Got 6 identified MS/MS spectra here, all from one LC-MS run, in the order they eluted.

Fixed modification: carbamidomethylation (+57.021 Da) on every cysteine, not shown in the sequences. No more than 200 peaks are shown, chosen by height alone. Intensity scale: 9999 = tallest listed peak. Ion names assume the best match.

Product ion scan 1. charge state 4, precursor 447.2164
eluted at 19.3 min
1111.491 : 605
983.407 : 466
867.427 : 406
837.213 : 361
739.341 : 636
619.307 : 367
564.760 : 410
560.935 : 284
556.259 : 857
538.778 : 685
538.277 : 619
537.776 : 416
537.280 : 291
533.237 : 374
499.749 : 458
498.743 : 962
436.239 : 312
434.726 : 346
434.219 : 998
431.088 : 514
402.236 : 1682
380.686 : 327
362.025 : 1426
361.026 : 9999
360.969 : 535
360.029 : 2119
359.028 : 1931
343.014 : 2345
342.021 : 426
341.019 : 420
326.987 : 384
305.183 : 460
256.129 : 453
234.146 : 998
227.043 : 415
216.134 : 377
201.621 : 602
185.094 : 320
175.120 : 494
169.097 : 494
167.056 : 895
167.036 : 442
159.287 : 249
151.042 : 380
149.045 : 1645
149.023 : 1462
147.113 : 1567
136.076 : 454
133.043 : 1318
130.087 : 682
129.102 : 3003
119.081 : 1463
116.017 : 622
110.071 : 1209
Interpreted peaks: 147.113 = y1 +K, 234.146 = y2 +S, 305.183 = y3 +A, 402.236 = y4 +P, 201.621 = y4^2, 867.427 = b8, 434.219 = b8^2, 498.743 = b9^2 +E, 1111.491 = b10 +D, 556.259 = b10^2, 129.102 = y1-H2O, 130.087 = y1-NH3, 216.134 = y2-H2O, 256.129 = int(PAS), 133.043 = imm C(cam)
Putative peptide: KPRPSEGDEDCLPASK - fairly confident
Monoisotopic mass: 1784.8363 Da
Bonds covered: 7 of 15

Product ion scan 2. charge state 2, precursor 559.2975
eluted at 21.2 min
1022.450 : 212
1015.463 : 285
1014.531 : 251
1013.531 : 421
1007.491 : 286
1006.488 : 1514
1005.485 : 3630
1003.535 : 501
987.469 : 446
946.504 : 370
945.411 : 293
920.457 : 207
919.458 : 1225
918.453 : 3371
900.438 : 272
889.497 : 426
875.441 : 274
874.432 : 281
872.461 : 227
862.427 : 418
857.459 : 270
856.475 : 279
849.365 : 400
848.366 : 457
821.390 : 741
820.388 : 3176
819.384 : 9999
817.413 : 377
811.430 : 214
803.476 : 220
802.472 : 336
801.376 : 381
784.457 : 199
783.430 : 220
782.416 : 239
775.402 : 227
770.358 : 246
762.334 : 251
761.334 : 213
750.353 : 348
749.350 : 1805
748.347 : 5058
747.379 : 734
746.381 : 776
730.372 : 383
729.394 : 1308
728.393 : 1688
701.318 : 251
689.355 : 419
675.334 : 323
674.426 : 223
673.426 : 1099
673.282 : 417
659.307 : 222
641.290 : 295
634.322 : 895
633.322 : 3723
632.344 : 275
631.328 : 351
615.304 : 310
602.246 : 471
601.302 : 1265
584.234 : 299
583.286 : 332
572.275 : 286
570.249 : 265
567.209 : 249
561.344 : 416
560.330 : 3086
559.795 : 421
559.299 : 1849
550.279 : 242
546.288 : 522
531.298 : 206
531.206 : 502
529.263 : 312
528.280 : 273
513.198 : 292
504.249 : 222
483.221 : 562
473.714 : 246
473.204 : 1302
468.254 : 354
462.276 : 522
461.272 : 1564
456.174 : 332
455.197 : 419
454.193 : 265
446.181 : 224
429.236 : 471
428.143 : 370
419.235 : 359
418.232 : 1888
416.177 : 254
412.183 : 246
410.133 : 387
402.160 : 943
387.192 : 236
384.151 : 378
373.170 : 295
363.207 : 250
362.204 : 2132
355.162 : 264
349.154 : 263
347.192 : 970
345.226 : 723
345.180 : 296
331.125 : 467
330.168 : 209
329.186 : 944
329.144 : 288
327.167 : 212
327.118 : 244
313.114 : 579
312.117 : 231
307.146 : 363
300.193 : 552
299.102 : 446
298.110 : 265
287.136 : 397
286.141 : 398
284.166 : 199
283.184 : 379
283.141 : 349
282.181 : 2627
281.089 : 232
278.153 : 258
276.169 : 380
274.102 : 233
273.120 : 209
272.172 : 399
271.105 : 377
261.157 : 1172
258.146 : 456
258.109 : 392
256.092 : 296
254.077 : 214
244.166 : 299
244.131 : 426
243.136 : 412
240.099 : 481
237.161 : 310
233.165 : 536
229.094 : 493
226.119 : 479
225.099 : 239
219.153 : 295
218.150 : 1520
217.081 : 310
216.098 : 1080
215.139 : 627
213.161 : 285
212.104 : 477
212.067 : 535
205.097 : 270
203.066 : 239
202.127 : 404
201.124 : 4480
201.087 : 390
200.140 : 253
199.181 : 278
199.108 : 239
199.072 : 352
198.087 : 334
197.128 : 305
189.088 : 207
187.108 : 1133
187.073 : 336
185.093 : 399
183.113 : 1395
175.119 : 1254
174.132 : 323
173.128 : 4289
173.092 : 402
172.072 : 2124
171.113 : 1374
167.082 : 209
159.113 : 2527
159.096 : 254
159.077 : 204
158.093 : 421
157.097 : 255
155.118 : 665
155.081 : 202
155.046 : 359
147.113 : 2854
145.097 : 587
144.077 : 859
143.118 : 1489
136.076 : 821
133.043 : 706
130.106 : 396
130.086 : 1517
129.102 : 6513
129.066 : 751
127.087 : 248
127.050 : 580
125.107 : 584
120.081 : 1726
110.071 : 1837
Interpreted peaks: 147.113 = y1 +K, 261.157 = y2 +N, 362.204 = y3 +T, 461.272 = y4 +V, 673.426 = y6 +IV, 802.472 = y7 +E, 889.497 = y8 +S, 1003.535 = y10 +GG, 172.072 = b2 +NG, 229.094 = b3 +G, 129.102 = y1-H2O, 130.086 = y1-NH3, 244.131 = y2-NH3, 345.180 = y3-NH3, 784.457 = y7-H2O, 872.461 = y8-NH3, 155.046 = b2-NH3, 212.067 = b3-NH3, 298.110 = b4-H2O, 299.102 = b4-NH3, 428.143 = b5-NH3, 144.077 = a2, 559.299 = parent^2, 130.106 = y1-H2O iso1, 363.207 = y3 iso1, 462.276 = y4 iso1, 674.426 = y6 iso1, 803.476 = y7 iso1
Putative peptide: NGGSEIVVTNK - confident
Monoisotopic mass: 1116.5775 Da
Bonds covered: 9 of 10

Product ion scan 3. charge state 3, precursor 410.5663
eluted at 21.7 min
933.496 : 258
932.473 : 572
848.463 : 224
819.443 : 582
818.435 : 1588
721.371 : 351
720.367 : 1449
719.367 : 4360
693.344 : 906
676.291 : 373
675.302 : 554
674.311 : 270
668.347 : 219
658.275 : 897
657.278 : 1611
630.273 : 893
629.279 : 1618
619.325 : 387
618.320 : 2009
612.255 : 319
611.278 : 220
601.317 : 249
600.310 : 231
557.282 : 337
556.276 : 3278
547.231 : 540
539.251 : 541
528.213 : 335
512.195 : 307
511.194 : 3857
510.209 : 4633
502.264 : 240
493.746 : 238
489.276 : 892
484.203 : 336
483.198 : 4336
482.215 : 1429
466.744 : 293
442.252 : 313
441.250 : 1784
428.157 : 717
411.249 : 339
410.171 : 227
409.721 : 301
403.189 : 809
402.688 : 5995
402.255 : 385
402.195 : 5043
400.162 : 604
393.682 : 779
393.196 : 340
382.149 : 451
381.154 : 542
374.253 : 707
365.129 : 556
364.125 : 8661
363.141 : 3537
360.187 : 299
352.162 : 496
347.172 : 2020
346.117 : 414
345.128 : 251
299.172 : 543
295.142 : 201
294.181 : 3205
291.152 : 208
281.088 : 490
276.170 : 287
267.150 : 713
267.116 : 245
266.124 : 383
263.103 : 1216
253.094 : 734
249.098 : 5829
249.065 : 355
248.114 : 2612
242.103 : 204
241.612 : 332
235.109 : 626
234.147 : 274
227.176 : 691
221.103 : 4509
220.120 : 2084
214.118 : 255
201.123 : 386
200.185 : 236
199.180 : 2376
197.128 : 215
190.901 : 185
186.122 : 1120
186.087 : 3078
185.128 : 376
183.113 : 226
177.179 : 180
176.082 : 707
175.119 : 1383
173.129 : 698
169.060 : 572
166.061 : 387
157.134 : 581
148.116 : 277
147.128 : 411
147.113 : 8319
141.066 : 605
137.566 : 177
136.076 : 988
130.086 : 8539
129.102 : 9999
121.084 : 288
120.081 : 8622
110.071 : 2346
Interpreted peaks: 175.119 = y1 +R, 374.253 = y3 +AK, 489.276 = y4 +D, 618.320 = y5 +E, 719.367 = y6 +T, 360.187 = y6^2, 818.435 = y7 +V, 932.473 = y8 +N, 466.744 = y8^2, 502.264 = y9^2 +A, 227.176 = b2 +IL, 600.310 = y5-H2O, 493.746 = y9-NH3^2, 199.180 = a2, 200.185 = a2 iso1, 619.325 = y5 iso1, 720.367 = y6 iso1, 721.371 = y6 iso2, 819.443 = y7 iso1
Putative peptide: ILANVTEDAKR - fairly confident
Monoisotopic mass: 1228.6776 Da
Bonds covered: 8 of 10

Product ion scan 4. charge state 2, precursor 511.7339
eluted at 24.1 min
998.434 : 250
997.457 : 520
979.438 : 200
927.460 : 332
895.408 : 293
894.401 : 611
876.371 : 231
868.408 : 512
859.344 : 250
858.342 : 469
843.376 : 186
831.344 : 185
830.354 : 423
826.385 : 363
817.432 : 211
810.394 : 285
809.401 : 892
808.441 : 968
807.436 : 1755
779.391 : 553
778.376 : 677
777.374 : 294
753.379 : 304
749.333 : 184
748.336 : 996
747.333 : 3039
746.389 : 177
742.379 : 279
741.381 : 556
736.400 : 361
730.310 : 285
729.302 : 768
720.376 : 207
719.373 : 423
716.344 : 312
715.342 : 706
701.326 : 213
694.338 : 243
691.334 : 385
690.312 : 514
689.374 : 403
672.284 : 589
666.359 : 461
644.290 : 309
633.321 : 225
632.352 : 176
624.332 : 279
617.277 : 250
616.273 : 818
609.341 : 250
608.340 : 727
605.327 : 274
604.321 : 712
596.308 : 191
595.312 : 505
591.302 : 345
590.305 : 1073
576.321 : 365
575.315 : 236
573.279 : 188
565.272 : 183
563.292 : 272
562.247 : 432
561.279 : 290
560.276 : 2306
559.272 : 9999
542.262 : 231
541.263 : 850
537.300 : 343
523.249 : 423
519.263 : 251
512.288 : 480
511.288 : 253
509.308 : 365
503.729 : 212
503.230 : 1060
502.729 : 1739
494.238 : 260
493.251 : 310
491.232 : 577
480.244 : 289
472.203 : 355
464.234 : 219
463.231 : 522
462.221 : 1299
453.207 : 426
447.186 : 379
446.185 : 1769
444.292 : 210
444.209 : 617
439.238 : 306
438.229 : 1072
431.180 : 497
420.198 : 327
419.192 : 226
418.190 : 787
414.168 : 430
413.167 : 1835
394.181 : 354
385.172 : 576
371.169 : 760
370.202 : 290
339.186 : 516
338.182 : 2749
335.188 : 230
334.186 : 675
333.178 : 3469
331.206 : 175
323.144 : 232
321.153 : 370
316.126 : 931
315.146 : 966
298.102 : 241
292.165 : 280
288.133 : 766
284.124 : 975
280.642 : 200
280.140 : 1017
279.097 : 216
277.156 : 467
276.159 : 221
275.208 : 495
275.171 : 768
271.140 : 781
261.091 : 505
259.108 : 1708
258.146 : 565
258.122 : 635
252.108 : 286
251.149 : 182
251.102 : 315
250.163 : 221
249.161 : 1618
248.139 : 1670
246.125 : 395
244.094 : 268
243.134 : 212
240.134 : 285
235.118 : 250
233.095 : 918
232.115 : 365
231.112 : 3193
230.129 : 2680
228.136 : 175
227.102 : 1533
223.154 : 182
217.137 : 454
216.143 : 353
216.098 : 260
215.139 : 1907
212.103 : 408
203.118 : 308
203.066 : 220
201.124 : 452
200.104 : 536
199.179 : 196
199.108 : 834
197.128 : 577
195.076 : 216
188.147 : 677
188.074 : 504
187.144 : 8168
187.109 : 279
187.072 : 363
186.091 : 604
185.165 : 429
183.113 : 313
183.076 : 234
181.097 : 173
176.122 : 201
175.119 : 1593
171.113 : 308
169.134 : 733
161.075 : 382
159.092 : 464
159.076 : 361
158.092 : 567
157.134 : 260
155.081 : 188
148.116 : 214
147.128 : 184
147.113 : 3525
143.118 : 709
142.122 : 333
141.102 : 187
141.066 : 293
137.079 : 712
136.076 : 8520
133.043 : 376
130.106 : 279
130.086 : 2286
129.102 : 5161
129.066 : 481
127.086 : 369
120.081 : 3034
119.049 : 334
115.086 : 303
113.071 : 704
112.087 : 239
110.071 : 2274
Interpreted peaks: 147.113 = y1 +K, 333.178 = y3 +GE, 462.221 = y4 +E, 559.272 = y5 +P, 280.140 = y5^2, 690.312 = y6 +M, 747.333 = y7 +G, 894.401 = y8 +F, 129.102 = y1-H2O, 130.086 = y1-NH3, 258.146 = y2-H2O, 444.209 = y4-H2O, 541.263 = y5-H2O, 258.122 = b2-H2O, 259.108 = b2-NH3, 315.146 = b3-H2O, 316.126 = b3-NH3, 446.185 = b4-H2O, 672.284 = b6-H2O, 729.302 = b7-H2O, 858.342 = b8-H2O, 248.139 = a2, 502.729 = parent-H2O^2, 284.124 = int(PEG), 413.167 = int(PEGE), 120.081 = imm F, 130.106 = y1-H2O iso1, 148.116 = y1 iso1, 280.642 = y5^2 iso1, 414.168 = int(PEGE) iso1, 447.186 = b4-H2O iso1, 503.230 = parent-H2O^2 iso1, 503.729 = parent-H2O^2 iso2, 542.262 = y5-H2O iso1, 560.276 = y5 iso1, 561.279 = y5 iso2, 730.310 = b7-H2O iso1, 748.336 = y7 iso1, 749.333 = y7 iso2, 859.344 = b8-H2O iso1, 895.408 = y8 iso1
Putative peptide: QFGMPEGEK - confident
Monoisotopic mass: 1021.4539 Da
Bonds covered: 7 of 8
Likely also present: TIAQAVYGAK [z=2] - 215.139 = b2, 275.171 = y3, 537.300 = y5, 608.340 = y6, 736.400 = y7, 807.436 = y8

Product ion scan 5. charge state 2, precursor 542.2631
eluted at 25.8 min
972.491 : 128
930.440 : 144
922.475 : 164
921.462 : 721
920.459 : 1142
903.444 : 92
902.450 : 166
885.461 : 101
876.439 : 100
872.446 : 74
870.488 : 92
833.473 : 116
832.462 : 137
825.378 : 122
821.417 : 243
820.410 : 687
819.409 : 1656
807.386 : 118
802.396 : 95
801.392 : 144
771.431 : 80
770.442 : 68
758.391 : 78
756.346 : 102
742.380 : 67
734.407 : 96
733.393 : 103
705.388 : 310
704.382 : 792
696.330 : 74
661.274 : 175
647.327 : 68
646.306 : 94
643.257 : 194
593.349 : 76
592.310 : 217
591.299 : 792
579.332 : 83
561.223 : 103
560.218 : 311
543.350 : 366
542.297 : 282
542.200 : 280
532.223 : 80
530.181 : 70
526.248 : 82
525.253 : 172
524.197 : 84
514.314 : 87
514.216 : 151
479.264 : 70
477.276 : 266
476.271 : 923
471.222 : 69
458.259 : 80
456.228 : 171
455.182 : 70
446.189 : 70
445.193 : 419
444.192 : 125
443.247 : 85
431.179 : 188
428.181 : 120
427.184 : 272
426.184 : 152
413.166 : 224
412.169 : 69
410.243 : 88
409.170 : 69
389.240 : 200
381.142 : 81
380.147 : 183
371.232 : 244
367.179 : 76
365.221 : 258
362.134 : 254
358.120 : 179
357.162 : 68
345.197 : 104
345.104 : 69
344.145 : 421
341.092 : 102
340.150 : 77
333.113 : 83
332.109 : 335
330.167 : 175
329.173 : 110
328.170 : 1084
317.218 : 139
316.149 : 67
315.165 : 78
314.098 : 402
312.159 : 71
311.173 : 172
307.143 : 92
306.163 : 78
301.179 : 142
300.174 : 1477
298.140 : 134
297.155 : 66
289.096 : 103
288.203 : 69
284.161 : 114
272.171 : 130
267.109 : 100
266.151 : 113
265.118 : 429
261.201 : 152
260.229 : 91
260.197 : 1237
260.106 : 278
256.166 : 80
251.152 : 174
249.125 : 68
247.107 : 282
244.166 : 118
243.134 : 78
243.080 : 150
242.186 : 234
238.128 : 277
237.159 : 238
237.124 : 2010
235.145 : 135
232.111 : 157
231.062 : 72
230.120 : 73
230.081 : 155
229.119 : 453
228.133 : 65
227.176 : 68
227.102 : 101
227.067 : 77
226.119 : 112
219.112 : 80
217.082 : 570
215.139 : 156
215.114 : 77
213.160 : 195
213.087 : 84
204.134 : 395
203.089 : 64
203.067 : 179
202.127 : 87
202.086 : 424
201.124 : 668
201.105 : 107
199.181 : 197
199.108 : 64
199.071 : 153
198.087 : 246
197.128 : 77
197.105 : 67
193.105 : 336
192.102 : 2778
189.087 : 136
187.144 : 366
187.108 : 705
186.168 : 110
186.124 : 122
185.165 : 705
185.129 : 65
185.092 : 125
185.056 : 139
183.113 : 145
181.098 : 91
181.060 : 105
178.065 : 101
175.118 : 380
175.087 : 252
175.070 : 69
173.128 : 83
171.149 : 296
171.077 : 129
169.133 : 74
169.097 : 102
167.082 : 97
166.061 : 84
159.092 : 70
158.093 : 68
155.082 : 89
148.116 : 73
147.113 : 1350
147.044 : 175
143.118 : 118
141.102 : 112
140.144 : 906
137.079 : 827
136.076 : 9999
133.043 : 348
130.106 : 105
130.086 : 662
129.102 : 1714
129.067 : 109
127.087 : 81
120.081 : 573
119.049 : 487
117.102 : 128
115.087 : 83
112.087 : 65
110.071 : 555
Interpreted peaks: 147.113 = y1 +K, 260.197 = y2 +L, 389.240 = y3 +E, 476.271 = y4 +S, 591.299 = y5 +D, 704.382 = y6 +L, 819.409 = y7 +D, 920.459 = y8 +T, 265.118 = b2 +YT, 380.147 = b3 +D, 129.102 = y1-H2O, 130.086 = y1-NH3, 242.186 = y2-H2O, 371.232 = y3-H2O, 458.259 = y4-H2O, 801.392 = y7-H2O, 902.450 = y8-H2O, 247.107 = b2-H2O, 362.134 = b3-H2O, 237.124 = a2, 175.070 = int(DS-CO), 185.056 = int(DS-H2O), 189.087 = int(TD-CO), 199.071 = int(TD-H2O), 201.124 = int(DL-CO), 203.067 = int(DS), 215.139 = int(EL-CO), 217.082 = int(TD), 229.119 = int(DL), 243.134 = int(EL), 298.140 = int(LDS-H2O), 314.098 = int(DSE-H2O), 316.149 = int(LDS), 330.167 = int(TDL), 332.109 = int(DSE), 344.145 = int(DLD), 431.179 = int(DLDS), 445.193 = int(TDLD), 136.076 = imm Y, 130.106 = y1-H2O iso1, 137.079 = imm Y iso1, 148.116 = y1 iso1, 202.127 = int(DL-CO) iso1, 230.120 = int(DL) iso1, 238.128 = a2 iso1, 261.201 = y2 iso1, 333.113 = int(DSE) iso1, 477.276 = y4 iso1, 705.388 = y6 iso1, 802.396 = y7-H2O iso1, 820.410 = y7 iso1, 821.417 = y7 iso2, 921.462 = y8 iso1
Putative peptide: YTDLDSELK - confident
Monoisotopic mass: 1082.5132 Da
Bonds covered: 8 of 8

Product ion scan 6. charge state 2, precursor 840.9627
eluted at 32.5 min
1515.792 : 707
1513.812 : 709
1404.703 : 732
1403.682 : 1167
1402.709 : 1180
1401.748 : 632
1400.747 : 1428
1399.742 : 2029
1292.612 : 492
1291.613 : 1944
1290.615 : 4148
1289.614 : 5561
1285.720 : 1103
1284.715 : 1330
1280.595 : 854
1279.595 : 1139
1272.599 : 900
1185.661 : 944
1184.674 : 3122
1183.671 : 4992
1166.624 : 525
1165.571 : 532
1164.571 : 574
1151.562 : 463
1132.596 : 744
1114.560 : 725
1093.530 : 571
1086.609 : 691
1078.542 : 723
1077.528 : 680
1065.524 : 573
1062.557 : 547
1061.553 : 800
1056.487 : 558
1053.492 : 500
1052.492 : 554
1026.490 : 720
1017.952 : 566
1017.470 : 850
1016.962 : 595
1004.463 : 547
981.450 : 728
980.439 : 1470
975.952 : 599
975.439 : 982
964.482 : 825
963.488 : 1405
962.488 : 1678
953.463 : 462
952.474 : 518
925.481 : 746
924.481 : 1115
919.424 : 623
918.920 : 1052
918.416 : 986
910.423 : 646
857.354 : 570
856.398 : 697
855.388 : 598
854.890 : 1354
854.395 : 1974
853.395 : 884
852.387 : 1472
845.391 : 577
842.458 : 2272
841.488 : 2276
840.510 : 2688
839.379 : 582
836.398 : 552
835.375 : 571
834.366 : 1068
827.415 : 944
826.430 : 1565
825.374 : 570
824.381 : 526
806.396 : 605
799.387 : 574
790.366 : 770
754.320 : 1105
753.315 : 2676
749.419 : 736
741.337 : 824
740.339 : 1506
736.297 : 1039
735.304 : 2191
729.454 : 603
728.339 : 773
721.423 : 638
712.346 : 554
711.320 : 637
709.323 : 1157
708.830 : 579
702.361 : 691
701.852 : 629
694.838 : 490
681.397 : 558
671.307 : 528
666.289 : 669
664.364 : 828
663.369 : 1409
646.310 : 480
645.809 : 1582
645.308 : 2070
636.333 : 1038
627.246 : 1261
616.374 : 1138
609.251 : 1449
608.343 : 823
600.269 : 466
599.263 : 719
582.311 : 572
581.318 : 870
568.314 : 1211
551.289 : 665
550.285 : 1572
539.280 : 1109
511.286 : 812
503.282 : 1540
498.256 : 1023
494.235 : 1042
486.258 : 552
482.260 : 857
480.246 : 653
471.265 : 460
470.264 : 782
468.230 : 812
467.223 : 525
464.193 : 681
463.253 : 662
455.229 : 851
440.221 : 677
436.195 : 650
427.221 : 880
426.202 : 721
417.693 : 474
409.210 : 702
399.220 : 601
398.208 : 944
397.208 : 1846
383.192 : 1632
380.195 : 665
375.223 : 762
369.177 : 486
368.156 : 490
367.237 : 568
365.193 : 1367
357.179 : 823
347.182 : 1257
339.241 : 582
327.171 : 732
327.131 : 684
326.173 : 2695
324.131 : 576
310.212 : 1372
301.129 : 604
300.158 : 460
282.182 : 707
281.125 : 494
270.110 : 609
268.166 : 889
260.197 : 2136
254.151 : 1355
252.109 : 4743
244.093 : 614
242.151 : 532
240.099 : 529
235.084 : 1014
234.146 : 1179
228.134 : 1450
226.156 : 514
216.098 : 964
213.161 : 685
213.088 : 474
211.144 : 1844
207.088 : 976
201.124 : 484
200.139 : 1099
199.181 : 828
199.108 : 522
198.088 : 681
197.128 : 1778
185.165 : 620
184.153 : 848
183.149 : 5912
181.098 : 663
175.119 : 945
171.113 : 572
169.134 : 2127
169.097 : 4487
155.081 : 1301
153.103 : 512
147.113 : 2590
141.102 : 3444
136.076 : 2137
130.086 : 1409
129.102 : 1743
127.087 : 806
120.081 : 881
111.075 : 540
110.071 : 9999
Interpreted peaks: 147.113 = y1 +K, 260.197 = y2 +I, 375.223 = y3 +D, 503.282 = y4 +Q, 729.454 = y6 +LI, 1086.609 = y9 +TQQ, 1183.671 = y10 +P, 1284.715 = y11 +T, 1399.742 = y12 +D, 169.097 = b2 +AP, 282.182 = b3 +I, 397.208 = b4 +D, 498.256 = b5 +T, 952.474 = b9, 129.102 = y1-H2O, 130.086 = y1-NH3, 486.258 = y4-NH3, 480.246 = b5-H2O, 1404.703 = b13-NH3, 141.102 = a2, 470.264 = a5, 924.481 = a9, 300.158 = int(TPT), 326.173 = int(PID), 357.179 = int(IQD), 427.221 = int(PIDT), 681.397 = int(PTQQLI), 398.208 = b4 iso1, 471.265 = a5 iso1, 925.481 = a9 iso1, 1184.674 = y10 iso1, 1285.720 = y11 iso1, 1400.747 = y12 iso1, 1401.748 = y12 iso2
Putative peptide: APIDTPTQQLIQDIK - confident
Monoisotopic mass: 1679.9094 Da
Bonds covered: 10 of 14

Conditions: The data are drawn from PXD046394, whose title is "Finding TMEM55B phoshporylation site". Origin (species): Homo sapiens. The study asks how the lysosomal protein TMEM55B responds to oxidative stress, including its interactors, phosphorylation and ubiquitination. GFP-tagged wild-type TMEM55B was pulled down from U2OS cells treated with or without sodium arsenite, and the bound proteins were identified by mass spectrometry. Conditions of this sample: strain: U2OS; material: cells; genotype: TMEM55B wild type-GFP expression (adenovirus); extract: GFP pull-down, gel band, chymotrypsin digest. For these measurements the instrument was Orbitrap Fusion Lumos and fragmentation was done by HCD.